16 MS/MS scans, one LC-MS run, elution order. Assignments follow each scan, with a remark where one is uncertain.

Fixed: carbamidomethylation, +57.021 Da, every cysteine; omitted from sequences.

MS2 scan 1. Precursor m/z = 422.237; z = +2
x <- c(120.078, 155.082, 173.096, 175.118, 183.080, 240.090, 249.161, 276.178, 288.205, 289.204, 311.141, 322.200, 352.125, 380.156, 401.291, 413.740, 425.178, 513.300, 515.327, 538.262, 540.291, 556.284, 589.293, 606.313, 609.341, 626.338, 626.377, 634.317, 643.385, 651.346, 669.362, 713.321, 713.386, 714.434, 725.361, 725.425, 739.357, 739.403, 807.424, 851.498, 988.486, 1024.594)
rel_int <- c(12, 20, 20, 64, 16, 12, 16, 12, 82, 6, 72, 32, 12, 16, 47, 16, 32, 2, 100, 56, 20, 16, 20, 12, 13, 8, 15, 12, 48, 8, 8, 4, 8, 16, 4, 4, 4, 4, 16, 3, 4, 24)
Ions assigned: 175.118 y1; 288.205 y2; 401.291 y3; 515.327 y4; 643.385 y5; 322.200 y5++; 714.434 y6; 556.284 b5; 669.362 b6; 626.377 y5-NH3; 183.080 b2-H2O; 311.141 b3-H2O; 425.178 b4-H2O; 538.262 b5-H2O; 651.346 b6-H2O; 173.096 a2
Possible peptides:
1) EAQNLIR (prob. 0.99)
Calculated mass: 842.4610 Da

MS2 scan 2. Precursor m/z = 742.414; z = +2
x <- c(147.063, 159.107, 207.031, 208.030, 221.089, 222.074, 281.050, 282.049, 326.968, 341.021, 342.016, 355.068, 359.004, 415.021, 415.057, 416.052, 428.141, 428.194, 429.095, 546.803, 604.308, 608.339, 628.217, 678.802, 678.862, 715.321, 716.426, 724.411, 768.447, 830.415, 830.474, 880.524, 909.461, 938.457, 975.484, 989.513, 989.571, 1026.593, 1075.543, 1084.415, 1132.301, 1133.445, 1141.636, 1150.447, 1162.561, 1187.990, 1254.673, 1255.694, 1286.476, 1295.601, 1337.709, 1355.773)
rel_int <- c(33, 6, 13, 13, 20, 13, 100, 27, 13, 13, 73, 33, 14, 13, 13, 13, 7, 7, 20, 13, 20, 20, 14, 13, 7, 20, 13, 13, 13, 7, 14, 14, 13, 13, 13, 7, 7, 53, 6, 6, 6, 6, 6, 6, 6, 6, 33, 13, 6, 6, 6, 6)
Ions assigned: 604.308 y7; 830.474 y9; 1026.593 y11; 1254.673 y13; 880.524 b8; 1337.709 b14
Possible peptides:
1) TKNNPVLIGNAGTGK (prob. 0.90)
Calculated mass: 1482.8154 Da

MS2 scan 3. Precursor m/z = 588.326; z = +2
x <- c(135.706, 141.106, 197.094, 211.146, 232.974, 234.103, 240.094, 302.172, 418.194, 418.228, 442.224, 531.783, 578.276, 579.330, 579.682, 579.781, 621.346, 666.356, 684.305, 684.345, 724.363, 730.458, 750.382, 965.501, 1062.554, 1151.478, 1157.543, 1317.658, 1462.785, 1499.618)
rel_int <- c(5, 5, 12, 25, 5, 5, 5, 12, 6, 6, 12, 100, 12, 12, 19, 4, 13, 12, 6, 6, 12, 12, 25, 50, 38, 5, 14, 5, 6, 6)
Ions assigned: 621.346 y5; 750.382 y6; 965.501 y8; 1062.554 y9; 531.783 y9++; 211.146 b2; 684.345 b6; 666.356 b6-H2O; 579.330 parent-H2O++
Possible peptides:
1) IPSKEEFVAR (prob. 0.99)
Calculated mass: 1174.6346 Da

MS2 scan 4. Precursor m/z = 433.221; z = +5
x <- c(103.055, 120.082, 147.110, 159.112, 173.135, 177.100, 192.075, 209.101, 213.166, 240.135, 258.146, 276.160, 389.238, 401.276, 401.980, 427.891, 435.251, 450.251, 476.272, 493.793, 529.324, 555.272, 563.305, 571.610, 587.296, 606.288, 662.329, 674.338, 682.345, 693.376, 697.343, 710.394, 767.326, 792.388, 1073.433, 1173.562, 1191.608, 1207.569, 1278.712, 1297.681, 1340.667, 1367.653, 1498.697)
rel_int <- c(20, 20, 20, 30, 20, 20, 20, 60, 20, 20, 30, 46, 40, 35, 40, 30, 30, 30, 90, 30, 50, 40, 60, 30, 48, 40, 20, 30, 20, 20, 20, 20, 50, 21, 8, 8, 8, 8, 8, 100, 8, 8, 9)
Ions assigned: 147.110 y1; 276.160 y2; 389.238 y3; 476.272 y4; 563.305 y5; 571.610 y14+++; 209.101 b2; 450.251 b4; 662.329 b11++; 258.146 y2-H2O
Possible peptides:
1) AHIQTEEDKRDYISSLEK (prob. 0.90)
Calculated mass: 2161.0651 Da

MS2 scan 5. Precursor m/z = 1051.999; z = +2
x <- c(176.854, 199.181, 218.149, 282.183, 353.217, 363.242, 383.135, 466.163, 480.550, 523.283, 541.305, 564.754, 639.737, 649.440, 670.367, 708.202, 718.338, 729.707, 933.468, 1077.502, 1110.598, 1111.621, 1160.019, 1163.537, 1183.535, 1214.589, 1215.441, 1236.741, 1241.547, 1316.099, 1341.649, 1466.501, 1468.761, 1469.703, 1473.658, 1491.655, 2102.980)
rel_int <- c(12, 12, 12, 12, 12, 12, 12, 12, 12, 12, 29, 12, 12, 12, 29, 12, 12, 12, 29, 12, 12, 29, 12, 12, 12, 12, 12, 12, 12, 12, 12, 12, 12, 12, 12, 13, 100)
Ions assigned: 218.149 y2; 541.305 y5; 1241.547 y12; 933.468 b8; 1491.655 b13; 523.283 y5-H2O; 1473.658 b13-H2O; 363.242 a3; 2102.980 parent
Possible peptides:
1) KYVDEQVAEAENDAPPEAK (prob. 0.90)
Calculated mass: 2101.9804 Da

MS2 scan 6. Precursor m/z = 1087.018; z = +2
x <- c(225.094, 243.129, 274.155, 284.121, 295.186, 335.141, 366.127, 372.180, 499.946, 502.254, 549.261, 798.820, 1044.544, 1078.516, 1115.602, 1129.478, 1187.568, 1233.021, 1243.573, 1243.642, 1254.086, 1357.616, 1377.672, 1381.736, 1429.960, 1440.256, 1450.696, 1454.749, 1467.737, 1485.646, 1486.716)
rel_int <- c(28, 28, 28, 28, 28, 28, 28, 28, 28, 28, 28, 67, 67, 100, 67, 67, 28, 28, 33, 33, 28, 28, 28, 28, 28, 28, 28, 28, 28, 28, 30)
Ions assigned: 1044.544 y9; 1115.602 y10; 1243.642 y11; 1467.737 y13; 335.141 b3; 1129.478 b10; 1485.646 b13; 1450.696 y13-NH3; 1078.516 parent-NH3++; 372.180 internal-IEE
Possible peptides:
1) YGNIEESHQALNEIANSQR (prob. 0.90)
Calculated mass: 2172.0196 Da

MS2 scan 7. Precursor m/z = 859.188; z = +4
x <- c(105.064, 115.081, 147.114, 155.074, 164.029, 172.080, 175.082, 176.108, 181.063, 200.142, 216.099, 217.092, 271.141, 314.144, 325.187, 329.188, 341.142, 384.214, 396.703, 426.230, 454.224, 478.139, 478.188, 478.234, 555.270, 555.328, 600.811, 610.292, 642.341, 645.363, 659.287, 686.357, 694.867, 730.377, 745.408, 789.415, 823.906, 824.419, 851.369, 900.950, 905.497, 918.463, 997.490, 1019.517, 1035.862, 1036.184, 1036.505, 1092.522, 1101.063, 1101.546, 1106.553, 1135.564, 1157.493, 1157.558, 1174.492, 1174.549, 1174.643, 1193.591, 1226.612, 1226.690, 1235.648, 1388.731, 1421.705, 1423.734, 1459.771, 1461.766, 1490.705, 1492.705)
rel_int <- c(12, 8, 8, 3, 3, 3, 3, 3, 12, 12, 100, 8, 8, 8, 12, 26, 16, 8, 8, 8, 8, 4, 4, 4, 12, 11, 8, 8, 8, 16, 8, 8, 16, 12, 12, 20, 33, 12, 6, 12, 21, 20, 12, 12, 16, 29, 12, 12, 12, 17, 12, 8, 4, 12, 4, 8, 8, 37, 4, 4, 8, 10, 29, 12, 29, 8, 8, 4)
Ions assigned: 147.114 y1; 555.328 y5; 789.415 y7; 918.463 y8; 1019.517 y9; 1106.553 y10; 1193.591 y11; 1421.705 y13; 823.906 y15++; 1101.063 y21++; 1035.862 y29+++; 216.099 b2; 329.188 b3; 426.230 b4; 1459.771 b13; 730.377 b13++; 1092.522 y21-NH3++; 325.187 internal-PQV
Possible peptides:
1) SQIPQVTTQHIPESVAAPQDISSTEFSSAHLK (prob. 0.90)
Calculated mass: 3432.7161 Da

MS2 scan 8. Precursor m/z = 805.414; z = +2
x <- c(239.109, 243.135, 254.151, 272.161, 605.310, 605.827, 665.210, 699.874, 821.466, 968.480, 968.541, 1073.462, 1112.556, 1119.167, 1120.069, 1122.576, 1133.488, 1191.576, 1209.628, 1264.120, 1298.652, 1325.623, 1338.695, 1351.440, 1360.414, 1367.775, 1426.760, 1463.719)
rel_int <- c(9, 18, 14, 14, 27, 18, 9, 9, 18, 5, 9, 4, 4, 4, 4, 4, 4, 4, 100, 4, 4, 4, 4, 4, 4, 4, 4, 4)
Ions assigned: 821.466 y7; 1112.556 y10; 1209.628 y11; 605.310 y11++; 1338.695 y12; 272.161 b3; 254.151 b3-H2O; 243.135 internal-IE
Possible peptides:
1) ASIEPGSFAAYEVIR (prob. 0.90)
Calculated mass: 1608.8148 Da

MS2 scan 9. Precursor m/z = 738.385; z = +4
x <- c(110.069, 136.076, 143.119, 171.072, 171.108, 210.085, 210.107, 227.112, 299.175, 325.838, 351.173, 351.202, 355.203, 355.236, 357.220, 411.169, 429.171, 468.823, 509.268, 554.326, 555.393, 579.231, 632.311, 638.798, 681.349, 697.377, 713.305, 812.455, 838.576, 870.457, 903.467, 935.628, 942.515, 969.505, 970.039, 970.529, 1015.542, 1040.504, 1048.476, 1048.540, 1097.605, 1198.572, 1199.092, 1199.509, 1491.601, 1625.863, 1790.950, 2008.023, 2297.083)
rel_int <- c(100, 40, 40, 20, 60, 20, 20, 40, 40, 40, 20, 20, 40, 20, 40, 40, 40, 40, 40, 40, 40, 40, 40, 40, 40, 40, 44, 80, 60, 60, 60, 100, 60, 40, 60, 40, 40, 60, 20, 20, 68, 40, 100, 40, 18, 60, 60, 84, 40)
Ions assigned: 555.393 y5; 838.576 y8; 935.628 y9; 1790.950 y16; 2008.023 y18; 357.220 b3; 2297.083 b20; 1198.572 b21++; 1048.476 b18-NH3++; 110.069 immonium H
Possible peptides:
1) DKLREVMAGCDSCWVAHPALVPVVLK (prob. 0.90)
Calculated mass: 2949.5027 Da

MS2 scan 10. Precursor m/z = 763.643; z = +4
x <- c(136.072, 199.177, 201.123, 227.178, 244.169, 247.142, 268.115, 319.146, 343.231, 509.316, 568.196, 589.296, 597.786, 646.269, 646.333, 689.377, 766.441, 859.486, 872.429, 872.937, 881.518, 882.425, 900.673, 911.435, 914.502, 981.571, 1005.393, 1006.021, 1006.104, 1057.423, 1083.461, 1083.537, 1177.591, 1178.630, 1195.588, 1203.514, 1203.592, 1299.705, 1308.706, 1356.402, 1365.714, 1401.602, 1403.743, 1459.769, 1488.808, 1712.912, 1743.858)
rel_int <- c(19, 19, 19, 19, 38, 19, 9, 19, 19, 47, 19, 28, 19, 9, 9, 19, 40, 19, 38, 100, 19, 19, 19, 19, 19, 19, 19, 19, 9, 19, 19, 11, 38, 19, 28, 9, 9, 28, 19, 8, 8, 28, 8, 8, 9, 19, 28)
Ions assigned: 244.169 y2; 343.231 y3; 1743.858 y15; 872.429 y15++; 227.178 b2; 1195.588 b11; 1308.706 b12; 1006.021 y18-H2O++; 1177.591 b11-H2O; 589.296 b11-H2O++; 646.333 b12-NH3++; 199.177 a2
Possible peptides:
1) ILDNHPFSVATIPDEENPDMKFVVVPK (prob. 0.60)

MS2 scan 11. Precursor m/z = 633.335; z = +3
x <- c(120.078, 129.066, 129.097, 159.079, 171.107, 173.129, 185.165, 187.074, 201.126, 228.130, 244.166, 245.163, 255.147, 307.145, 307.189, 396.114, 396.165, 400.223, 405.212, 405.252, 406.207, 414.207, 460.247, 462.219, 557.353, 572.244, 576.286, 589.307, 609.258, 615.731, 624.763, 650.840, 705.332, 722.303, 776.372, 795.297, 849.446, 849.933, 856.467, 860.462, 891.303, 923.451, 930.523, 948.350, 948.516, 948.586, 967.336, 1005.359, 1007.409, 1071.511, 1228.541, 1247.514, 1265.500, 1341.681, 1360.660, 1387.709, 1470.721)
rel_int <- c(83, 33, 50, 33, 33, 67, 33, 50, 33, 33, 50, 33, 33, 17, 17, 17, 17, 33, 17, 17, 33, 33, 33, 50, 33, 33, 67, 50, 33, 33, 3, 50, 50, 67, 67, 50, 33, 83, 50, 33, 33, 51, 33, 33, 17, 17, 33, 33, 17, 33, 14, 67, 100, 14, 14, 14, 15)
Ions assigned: 705.332 y6; 776.372 y7; 923.451 y8; 462.219 y8++; 1341.681 y12; 849.446 y15++; 201.126 b2; 173.129 a2; 120.078 immonium F
Possible peptides:
1) TVVEKITGFFAETEQAK (prob. 0.90)
Calculated mass: 1896.9833 Da

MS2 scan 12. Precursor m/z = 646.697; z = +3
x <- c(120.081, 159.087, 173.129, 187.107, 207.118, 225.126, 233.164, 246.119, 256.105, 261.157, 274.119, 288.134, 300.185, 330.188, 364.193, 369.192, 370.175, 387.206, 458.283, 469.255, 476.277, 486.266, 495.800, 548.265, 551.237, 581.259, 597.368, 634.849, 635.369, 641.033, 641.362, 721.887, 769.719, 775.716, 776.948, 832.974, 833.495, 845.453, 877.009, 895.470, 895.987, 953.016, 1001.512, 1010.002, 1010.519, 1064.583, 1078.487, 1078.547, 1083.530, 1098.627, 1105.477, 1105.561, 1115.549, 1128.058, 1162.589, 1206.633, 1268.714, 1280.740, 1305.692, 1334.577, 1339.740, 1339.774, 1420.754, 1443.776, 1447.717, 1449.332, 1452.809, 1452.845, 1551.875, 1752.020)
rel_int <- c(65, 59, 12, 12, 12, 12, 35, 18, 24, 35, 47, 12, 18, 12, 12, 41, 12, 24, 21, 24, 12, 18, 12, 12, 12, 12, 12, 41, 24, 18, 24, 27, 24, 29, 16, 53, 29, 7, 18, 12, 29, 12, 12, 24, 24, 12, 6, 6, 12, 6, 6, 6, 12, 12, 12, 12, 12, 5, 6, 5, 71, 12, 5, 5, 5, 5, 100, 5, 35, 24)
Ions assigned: 1268.714 y11; 634.849 y11++; 1339.740 y12; 1452.809 y13; 1551.875 y14; 832.974 y15++; 1752.020 y16; 274.119 b2; 387.206 b3; 486.266 b4; 256.105 b2-H2O; 369.192 b3-H2O; 246.119 a2; 641.033 parent-NH3+++; 641.362 parent-NH3+++ isotope
Possible peptides:
1) WSLVLAGLNDIQRPVEK (prob. 0.90)
Calculated mass: 1937.0734 Da

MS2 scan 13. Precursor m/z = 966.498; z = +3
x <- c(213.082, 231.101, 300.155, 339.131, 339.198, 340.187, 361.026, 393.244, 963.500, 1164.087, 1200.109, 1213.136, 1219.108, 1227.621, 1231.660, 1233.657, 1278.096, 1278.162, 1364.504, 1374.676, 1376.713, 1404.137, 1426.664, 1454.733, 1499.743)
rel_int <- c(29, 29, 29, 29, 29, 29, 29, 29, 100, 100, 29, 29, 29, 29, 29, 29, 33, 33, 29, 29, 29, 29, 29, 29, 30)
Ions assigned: 393.244 y3; 963.500 y9; 1213.136 y23++; 231.101 b2; 1231.660 b11; 300.155 internal-EVA
Possible peptides:
1) TELEVAVDKVFTNSSNLSGEAIAEFVK (prob. 0.60)

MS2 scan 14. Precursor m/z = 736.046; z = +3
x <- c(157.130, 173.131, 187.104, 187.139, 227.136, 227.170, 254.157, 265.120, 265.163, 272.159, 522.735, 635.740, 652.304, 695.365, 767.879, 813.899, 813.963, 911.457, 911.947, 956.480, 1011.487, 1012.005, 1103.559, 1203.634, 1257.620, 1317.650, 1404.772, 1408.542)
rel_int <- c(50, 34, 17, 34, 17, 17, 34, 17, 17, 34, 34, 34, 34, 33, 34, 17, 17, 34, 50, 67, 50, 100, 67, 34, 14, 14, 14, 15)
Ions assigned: 695.365 y6; 956.480 y9; 767.879 y14++; 911.457 y17++; 1011.487 y19++; 272.159 b3; 1103.559 b11; 157.130 a2
Possible peptides:
1) ALSISTVMSNVFGGFSADFKK (prob. 0.90)
Calculated mass: 2205.1140 Da

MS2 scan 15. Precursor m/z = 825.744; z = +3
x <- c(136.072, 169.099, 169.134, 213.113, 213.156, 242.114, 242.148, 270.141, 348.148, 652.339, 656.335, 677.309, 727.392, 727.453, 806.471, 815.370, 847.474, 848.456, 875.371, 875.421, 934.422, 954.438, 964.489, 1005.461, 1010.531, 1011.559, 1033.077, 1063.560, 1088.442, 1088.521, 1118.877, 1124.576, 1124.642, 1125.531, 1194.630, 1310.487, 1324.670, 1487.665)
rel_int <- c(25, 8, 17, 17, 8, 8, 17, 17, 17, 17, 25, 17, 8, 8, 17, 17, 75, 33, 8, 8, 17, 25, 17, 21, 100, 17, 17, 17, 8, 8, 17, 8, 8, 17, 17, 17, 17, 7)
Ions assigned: 847.474 y7; 1010.531 y8; 1194.630 y10; 656.335 b5; 934.422 b7; 1005.461 b8
Possible peptides:
1) QREEIYDAFEAIYPVLSEFR (prob. 0.90)
Calculated mass: 2474.2118 Da

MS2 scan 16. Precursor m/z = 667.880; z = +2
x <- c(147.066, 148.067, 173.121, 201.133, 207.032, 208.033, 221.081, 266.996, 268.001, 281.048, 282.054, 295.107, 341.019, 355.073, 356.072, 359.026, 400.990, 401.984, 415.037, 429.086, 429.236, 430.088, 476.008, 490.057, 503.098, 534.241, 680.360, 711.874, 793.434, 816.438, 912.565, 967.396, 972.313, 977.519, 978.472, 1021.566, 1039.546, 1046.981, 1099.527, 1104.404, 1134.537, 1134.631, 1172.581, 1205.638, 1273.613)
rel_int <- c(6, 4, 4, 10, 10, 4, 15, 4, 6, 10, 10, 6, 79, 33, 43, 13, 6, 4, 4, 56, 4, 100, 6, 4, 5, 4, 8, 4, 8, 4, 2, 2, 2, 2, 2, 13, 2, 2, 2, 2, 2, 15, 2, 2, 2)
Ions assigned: 680.360 y6; 793.434 y7; 1021.566 y9; 1134.631 y10; 429.236 b4
Possible peptides:
1) SILDLLGSEIFK (prob. 0.90)
Calculated mass: 1333.7493 Da

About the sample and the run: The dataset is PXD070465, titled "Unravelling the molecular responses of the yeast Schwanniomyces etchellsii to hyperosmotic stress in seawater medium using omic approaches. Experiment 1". Enzyme: trypsin. Analysis was carried out on TripleTOF 6600+.